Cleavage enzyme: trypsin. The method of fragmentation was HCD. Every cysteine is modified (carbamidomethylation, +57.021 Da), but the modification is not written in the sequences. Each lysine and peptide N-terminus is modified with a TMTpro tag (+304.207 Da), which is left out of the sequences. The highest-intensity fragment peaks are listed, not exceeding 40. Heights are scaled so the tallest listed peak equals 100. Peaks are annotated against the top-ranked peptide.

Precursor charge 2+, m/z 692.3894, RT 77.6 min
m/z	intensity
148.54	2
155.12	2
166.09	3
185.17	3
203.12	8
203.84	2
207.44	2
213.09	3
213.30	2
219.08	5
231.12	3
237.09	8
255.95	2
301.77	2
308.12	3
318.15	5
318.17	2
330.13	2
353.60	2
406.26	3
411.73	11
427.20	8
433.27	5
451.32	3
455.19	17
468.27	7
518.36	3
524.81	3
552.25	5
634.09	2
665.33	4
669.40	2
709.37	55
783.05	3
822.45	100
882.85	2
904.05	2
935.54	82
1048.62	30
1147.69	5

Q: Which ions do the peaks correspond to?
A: 237.09 = y2 | 406.26 = b1 | 709.37 = b4 | 822.45 = b5 | 935.54 = b6 | 1048.62 = b7 | 1147.69 = b8 | 219.08 = y2-H2O | 318.15 = y3-H2O | 203.12 = int VM-CO | 231.12 = int VM

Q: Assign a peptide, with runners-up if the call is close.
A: TTSDLLLVMS
Confidence: confident, 99%
Competing matches: none close